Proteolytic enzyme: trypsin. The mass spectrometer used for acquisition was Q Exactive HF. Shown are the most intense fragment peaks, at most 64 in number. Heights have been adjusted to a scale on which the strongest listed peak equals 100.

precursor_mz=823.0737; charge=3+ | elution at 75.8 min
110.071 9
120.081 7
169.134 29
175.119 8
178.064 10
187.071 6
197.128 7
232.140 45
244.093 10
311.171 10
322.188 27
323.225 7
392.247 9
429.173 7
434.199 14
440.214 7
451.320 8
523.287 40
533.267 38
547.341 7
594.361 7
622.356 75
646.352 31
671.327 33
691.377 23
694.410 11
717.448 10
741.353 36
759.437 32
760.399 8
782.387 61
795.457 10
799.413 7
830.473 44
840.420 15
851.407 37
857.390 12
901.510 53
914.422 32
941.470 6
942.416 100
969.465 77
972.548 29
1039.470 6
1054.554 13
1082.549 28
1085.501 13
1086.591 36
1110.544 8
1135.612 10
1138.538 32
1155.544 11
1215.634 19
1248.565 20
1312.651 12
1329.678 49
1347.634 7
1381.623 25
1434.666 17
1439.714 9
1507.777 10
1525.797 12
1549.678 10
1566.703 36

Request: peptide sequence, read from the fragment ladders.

Taking the precursor at m/z 823.0737 with its charge of 3+, we get a neutral mass of 2466.199 Da.

y series | from C-terminus | start H2O + H+ (19.018):
y1 175.119: +156.101 = R
y2 232.140: +57.021 = G
y4 434.199: +202.059 = possibly A + M, or D + S (order not shown)
y5 533.267: +99.068 = V
y6 646.352: +113.085 = L/I
y7 759.437: +113.085 = L/I
y8 830.473: +71.036 = A
y9 901.510: +71.037 = A
y10 972.548: +71.038 = A
y11 1086.591: +114.043 = N
y12 1215.634: +129.043 = E
y13 1329.678: +114.044 = N
y15 1525.797: +196.119 = possibly P + V (order not shown)
Going from the last y ion to the whole peptide (MH+): 941.41 = an unassigned stretch

The b ions, taken from the N-terminus, build up from a proton (1.007):
b1 392.247: +391.240 = S with the terminal +304.21
b2 523.287: +131.040 = M
b3 622.356: +99.069 = V
b4 782.387: +160.031 = C(+57.02)
b5 942.416: +160.029 = C(+57.02)
b6 1039.470: +97.054 = P
b7 1138.538: +99.068 = V
b9 1381.623: +243.085 = possibly D + Q, or E + N, or G + W (order not shown)
b11 1566.703: +185.080 = possibly A + N, or G + Q (order not shown)

So far the sequence reads (+304.21)-SMVC(+57.02)C(+57.02)PVNENAAALLV[202.059]GR, with masses in place of the unread parts. Mass does not tell L from I, so L stands for either.

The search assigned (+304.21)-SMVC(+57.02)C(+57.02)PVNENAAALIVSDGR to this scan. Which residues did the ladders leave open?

- SD: calculated 202.059, observed 202.059
Peptide mass: 2466.199 Da (calculated).

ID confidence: firm, 99%
Fragment assignments: b5 942.416, b3 622.356, b4 782.387, y9 901.510, y13 1329.678, y2 232.140, y8 830.473, b2 523.287, y5 533.267, b11 1566.703, y11 1086.591, y7 759.437, y17-H2O++ 914.422, b7 1138.538, y6 646.352, internal-PV-CO 169.134, y10 972.548, b9 1381.623, y12 1215.634, y4 434.199, y13-NH3 1312.651, y15 1525.797, internal-NE 244.093, internal-PVN 311.171, y15-H2O 1507.777, b11-NH3 1549.678, b1 392.247, y1 175.119, a7 1110.544, a3 594.361, internal-PV 197.128, internal-PVNE 440.214, internal-NENA 429.173, b6 1039.470